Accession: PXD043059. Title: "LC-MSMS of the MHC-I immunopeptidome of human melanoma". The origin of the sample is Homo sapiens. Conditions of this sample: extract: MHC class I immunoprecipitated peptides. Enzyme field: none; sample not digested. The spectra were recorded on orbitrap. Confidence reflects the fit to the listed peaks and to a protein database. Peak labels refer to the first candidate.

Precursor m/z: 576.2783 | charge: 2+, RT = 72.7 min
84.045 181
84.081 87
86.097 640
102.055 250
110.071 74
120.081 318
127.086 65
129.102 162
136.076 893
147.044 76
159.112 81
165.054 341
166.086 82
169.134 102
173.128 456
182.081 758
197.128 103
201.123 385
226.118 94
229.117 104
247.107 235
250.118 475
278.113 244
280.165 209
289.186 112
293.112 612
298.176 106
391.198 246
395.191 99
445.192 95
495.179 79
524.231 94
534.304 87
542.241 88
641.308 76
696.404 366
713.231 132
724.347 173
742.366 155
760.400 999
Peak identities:
182.081 → y1 +Y
201.123 → b2 +TV
445.192 → b4 +ED
542.241 → b5 +P
641.308 → b6 +V
742.366 → b7 +T
293.112 → y2-H2O
524.231 → b5-H2O
724.347 → b7-H2O
173.128 → a2
280.165 → int PVT-H2O
298.176 → int PVT
84.045 → imm. E-H2O
102.055 → imm. E
136.076 → imm. Y
Match: TVEDPVTVEY (0.99)
Modified residues: none; Precursor mass error: +2.3 ppm; Intensity explained: 46%; Bonds covered: 6 of 9; Observed mass: 1150.542 Da; Residues the ladder does not order: T1-V2, E3-D4, V8-E9